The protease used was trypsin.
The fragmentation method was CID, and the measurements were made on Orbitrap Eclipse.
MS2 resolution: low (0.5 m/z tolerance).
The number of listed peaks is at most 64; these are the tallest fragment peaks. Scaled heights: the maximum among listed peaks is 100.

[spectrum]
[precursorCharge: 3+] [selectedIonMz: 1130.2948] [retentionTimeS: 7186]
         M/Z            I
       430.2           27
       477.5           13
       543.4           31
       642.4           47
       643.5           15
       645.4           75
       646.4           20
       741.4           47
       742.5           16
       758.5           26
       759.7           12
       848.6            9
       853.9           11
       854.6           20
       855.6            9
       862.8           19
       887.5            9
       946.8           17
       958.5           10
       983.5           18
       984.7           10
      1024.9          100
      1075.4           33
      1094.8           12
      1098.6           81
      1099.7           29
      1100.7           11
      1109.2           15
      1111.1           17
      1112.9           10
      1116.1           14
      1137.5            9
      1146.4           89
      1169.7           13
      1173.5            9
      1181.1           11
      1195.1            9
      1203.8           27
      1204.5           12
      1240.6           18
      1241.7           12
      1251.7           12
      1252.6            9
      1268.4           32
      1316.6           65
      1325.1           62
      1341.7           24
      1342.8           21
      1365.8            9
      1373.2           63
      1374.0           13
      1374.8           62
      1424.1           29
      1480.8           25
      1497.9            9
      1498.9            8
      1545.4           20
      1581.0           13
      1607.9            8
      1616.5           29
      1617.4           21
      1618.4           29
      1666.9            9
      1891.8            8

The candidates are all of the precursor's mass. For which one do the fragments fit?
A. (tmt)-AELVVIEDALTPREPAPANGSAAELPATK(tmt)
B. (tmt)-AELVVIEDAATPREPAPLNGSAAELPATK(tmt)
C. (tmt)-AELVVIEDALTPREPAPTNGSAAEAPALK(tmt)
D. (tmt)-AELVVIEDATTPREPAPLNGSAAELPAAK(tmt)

B fits best.

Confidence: almost certain, 99%
Interpreted peaks: b2 = 430.2, b3 = 543.4, b4 = 642.4, b4 13C = 643.5, y4 = 645.4, y4 13C = 646.4, b5 = 741.4, b5 13C = 742.5, y5 = 758.5, b14-NH3++ or b14-H2O++ = 853.9, b6 = 854.6, b6 13C = 855.6, b14++ = 862.8, y6 = 887.5, b16++ = 946.8, y7 = 958.5, b7 = 983.5, b7 13C = 984.7, y18++ = 1024.9, y19++ = 1075.4, b8 = 1098.6, b8 13C = 1099.7, y20++ = 1111.1, y21++ = 1146.4, b9 = 1169.7, y10 = 1173.5, b21++ = 1181.1, y22++ = 1203.8, b10 = 1240.6, b10 13C = 1241.7, b23++ = 1251.7, y23++ = 1268.4, b24++ = 1316.6, y24++ = 1325.1, b11 = 1341.7, b11 13C = 1342.8, b25++ = 1373.2, y26++ = 1424.1, y13-NH3 or y27++ = 1480.8, y13 = 1497.9, y13 13C = 1498.9